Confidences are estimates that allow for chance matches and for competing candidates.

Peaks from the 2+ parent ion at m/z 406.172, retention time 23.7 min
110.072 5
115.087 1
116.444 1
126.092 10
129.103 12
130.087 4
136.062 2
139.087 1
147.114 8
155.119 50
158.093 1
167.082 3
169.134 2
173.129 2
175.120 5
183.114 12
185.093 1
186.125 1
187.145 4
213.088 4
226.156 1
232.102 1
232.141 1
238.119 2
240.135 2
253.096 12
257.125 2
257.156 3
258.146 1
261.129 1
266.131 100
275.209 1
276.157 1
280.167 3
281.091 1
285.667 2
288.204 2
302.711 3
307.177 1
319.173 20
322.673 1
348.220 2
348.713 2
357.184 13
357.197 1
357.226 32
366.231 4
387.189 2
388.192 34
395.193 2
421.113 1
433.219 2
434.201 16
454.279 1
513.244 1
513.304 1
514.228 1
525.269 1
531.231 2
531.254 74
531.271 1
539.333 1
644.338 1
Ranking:
  S[Phospho]LPDSGR	very strong, 99%
PTMs: phosphorylation on S1
Chemical formula: C29H51N10O15P
Calculated mass: 810.3273 Da
Matched intensity: 56%
Bonds covered: 6 of 6
Protein match: Disks large-associated protein 3 (DLGAP3, O95886)
Observed mass: 810.329 Da
Residues the ladder does not order: none
Marked peaks:
175.120  y1
232.141  y2
319.173  y3
434.201  y4
531.254  y5
266.131  y5^2
644.338  y6
322.673  y6^2
281.091  b2
158.093  y1-NH3
513.244  y5-H2O
514.228  y5-NH3
257.125  y5-H2O^2
183.114  b2-H3PO4
280.167  b3-H3PO4
395.193  b4-H3PO4
253.096  a2
357.184  prec-H3PO4^2
185.093  internal PD-CO
213.088  internal PD

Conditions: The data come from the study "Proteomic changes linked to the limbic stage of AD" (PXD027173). The sample was obtained from Homo sapiens. Sample conditions: material: brain tissue, perirhinal cortex; clinical group: Alzheimer's disease (Braak stage III-IV); extract: Fe(III)-IMAC phosphopeptide enrichment. Digestion: trypsin. Spectra were acquired by HCD fragmentation; the instrument was Q Exactive HF.